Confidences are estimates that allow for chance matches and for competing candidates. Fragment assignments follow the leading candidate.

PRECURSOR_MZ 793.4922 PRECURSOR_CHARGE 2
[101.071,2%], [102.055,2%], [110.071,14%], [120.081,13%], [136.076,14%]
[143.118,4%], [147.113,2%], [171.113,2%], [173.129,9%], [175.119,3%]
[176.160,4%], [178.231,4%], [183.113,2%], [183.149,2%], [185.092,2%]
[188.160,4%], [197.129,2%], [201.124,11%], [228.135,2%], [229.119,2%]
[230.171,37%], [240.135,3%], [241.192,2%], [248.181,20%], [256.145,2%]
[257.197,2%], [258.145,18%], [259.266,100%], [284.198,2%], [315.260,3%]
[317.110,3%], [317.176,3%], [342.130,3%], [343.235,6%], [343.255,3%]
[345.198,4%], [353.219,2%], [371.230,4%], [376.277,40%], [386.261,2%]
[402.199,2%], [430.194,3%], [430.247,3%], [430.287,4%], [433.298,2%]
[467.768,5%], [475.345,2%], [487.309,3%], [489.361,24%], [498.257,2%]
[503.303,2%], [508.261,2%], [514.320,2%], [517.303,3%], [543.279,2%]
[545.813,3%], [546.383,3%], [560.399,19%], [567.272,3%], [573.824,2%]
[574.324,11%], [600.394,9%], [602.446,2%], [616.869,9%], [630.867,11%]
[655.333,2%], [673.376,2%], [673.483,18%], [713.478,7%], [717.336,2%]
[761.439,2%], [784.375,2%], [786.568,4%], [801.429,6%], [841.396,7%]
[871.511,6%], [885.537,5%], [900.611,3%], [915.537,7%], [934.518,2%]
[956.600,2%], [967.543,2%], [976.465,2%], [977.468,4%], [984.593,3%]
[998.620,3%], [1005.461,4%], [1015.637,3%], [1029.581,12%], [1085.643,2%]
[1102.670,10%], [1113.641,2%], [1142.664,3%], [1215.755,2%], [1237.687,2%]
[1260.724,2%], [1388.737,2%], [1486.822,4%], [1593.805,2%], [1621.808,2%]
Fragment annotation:
y_1 +K(+229.16): 376.28
y_2 +L: 489.36
y_3 +A: 560.40
y_4 +L: 673.48
y_5 +L: 786.57
y_6 +N: 900.61
y_7 +D: 1015.64
y_8 +S: 1102.67
y_9 +I: 1215.76
b_2 +SI: 201.12
b_3 +G: 258.15
b_4 +L: 371.23
y_7-17: 998.62
y_8-17: 1085.64
b_2-18: 183.11
b_3-18: 240.14
b_4-18: 353.22
a_2: 173.13
a_4: 343.24
internal-IGL: 284.20
internal-SDN: 317.11
internal-ISDN: 430.19
cleaved tag: 230.17
Best match: SIGLISDNLLALK(+229.16)
Estimated probability: 99%
Formula: C69[13C]4H129N16[15N]O21 | Calculated monoisotopic mass: 1584.9653 Da | From protein: Uncharacterized FAD-linked oxidoreductase YvdP (yvdP, O06997) | Position in protein: 145-157 | Organism: Bacillus subtilis | Order not fixed by the main ion series: S1-I2

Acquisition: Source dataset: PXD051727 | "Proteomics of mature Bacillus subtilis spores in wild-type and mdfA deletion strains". Species of origin: Bacillus subtilis PY79. Sample conditions: strain: PY79; material: mature spores; extract: high pH reversed-phase peptide fraction; fraction: 5. The enzyme used for digestion was trypsin. Source instrument: Orbitrap Fusion.